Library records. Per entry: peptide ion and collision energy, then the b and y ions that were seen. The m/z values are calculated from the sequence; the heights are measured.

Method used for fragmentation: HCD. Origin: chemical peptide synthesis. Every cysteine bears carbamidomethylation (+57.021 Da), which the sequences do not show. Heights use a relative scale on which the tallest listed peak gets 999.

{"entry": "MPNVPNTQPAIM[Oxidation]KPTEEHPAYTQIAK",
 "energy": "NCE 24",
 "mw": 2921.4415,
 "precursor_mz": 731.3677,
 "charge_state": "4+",
 "data": [[229.101, 32, "b2"], [343.143, 97, "b3"], [442.212, 354, "b4"], [446.250, 161, "y8^2"], [579.301, 64, "y10^2"], [677.992, 64, "b18^3"], [681.019, 129, "y18^3"], [742.873, 97, "y13^2"], [806.920, 32, "y14^2"], [818.913, 97, "b15^2"], [827.753, 999, "y22^3"], [860.776, 32, "y23^3"], [880.438, 97, "y15^2"], [882.414, 64, "b8"], [883.434, 64, "b16^2"], [891.493, 129, "y8"], [898.790, 64, "y24^3"], [931.141, 64, "y25^3"], [936.980, 32, "y16^2"], [1016.485, 64, "b18^2"], [1021.025, 226, "y18^2"]]}

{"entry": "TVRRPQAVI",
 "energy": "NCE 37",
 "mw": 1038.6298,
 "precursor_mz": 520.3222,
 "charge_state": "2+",
 "data": [[132.102, 999, "y1"], [201.123, 577, "b2"], [231.170, 807, "y2"], [257.166, 77, "b4^2"], [305.693, 922, "b5^2"], [357.224, 307, "b3"], [369.722, 730, "b6^2"], [405.241, 884, "b7^2"], [420.264, 346, "y7^2"], [454.775, 807, "b8^2"], [469.798, 423, "y8^2"], [513.326, 538, "b4"], [527.319, 307, "y5"], [610.378, 269, "b5"], [683.420, 577, "y6"], [809.474, 77, "b7"], [839.521, 154, "y7"]]}

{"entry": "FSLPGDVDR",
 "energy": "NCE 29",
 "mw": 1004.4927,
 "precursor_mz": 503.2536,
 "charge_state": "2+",
 "data": [[175.119, 60, "y1"], [235.108, 130, "b2"], [329.661, 509, "y6^2"], [386.203, 110, "y7^2"], [389.214, 60, "y3"], [504.241, 20, "y4"], [561.263, 120, "y5"], [658.315, 999, "y6"], [771.400, 70, "y7"], [858.432, 60, "y8"]]}

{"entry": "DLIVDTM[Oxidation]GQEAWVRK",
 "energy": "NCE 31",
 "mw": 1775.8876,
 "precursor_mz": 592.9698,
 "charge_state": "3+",
 "data": [[147.113, 260, "y1"], [229.118, 879, "b2"], [303.214, 160, "y2"], [342.202, 280, "b3"], [402.282, 150, "y3"], [441.271, 30, "b4"], [487.264, 30, "y8^2"], [560.782, 130, "y9^2"], [588.362, 160, "y4"], [611.306, 480, "y10^2"], [659.399, 150, "y5"], [668.819, 999, "y11^2"], [718.354, 989, "y12^2"], [774.896, 679, "y13^2"], [788.441, 190, "y6"], [916.500, 50, "y7"], [973.521, 240, "y8"], [1120.557, 40, "y9"], [1336.631, 60, "y11"]]}

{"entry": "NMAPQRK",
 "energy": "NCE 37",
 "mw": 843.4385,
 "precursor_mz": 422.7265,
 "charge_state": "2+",
 "data": [[147.113, 50, "y1"], [246.091, 410, "b2"], [264.666, 260, "y4^2"], [300.185, 80, "y5^2"], [303.214, 50, "y2"], [317.128, 110, "b3"], [431.272, 70, "y3"], [528.325, 999, "y4"], [599.362, 659, "y5"], [730.403, 40, "y6"]]}

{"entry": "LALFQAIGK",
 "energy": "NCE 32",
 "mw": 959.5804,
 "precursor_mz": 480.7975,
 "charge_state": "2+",
 "data": [[147.113, 50, "y1"], [185.128, 999, "b2"], [204.134, 330, "y2"], [298.213, 140, "b3"], [317.218, 270, "y3"], [332.195, 80, "y6^2"], [388.255, 370, "y4"], [388.737, 80, "y7^2"], [445.281, 20, "b4"], [516.314, 420, "y5"], [573.340, 80, "b5"], [644.377, 50, "b6"], [663.382, 899, "y6"], [776.466, 839, "y7"], [847.504, 490, "y8"]]}

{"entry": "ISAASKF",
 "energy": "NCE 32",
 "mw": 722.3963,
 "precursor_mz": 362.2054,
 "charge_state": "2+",
 "data": [[166.086, 290, "y1"], [201.123, 370, "b2"], [294.181, 999, "y2"], [381.213, 769, "y3"], [452.250, 410, "y4"], [523.287, 350, "y5"], [610.320, 739, "y6"]]}